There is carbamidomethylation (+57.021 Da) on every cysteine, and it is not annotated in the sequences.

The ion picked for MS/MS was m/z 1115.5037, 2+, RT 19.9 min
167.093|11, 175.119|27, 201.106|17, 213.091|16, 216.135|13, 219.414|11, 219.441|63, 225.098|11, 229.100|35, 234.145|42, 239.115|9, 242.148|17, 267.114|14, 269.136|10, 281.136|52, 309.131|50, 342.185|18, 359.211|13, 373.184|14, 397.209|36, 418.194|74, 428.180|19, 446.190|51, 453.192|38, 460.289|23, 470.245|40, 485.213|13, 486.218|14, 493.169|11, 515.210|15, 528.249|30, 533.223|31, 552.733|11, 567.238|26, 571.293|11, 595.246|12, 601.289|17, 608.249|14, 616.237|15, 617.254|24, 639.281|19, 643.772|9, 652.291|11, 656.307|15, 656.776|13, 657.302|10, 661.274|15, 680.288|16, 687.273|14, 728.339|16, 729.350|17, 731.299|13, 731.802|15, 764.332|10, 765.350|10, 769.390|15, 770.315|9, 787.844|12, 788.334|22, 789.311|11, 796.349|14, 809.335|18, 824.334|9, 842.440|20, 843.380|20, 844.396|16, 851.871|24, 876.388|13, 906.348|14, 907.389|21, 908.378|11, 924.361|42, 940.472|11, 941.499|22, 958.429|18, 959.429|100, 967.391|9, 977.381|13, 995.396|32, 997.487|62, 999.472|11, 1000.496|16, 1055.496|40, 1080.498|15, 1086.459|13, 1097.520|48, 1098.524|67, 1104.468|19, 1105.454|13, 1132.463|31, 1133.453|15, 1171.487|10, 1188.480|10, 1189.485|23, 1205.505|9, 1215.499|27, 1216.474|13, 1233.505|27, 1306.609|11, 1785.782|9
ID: GGGHHSFEDAHTPMLQMYSK
Conf.: very high
Other possibilities: none found
Molecular formula: C96H140N28O30S2
Monoisotopic mass: 2228.9732 Da
Precursor error: +8.8 ppm
Share of listed intensity explained: 48%
Source protein: Fatty acid synthase subunit beta (FAS1, P07149)
Position in protein: 737-756
Precursor neutral mass: 2228.993 Da
What each peak is: 234.145 y2, 397.209 y3, 528.249 y4, 656.307 y5, 769.390 y6, 997.487 y8, 1098.524 y9, 309.131 b4, 446.190 b5, 533.223 b6, 680.288 b7, 809.335 b8, 924.361 b9, 995.396 b10, 1132.463 b11, 1233.505 b12, 617.254 b12(2+), 731.299 b14(2+), 787.844 b15(2+), 851.871 b16(2+), 216.135 y2-H2O, 639.281 y5-NH3, 428.180 b5-H2O, 515.210 b6-H2O, 906.348 b9-H2O, 977.381 b10-H2O, 1215.499 b12-H2O, 608.249 b12-H2O(2+), 656.776 b13-H2O(2+), 908.378 b17-H2O(2+), 281.136 a4, 418.194 a5, 652.291 a7, 1104.468 a11, 1205.505 a12, 342.185 PML internal, 470.245 PMLQ internal, 731.802 b14(2+) isotope

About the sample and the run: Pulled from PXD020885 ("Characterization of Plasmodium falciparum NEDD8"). organism=Saccharomyces cerevisiae. Sample details: strain: BY4741; material: anti-HA immunoprecipitate of cell lysate; genotype: rub1 deletion expressing HA-tagged P. falciparum NEDD8; treatment: anti-HA immunoprecipitation; medium: YPD; extract: in-gel tryptic digest. Peptides were produced with trypsin as the protease. Mass spectrometer: Q Exactive HF. Fragmentation method: HCD.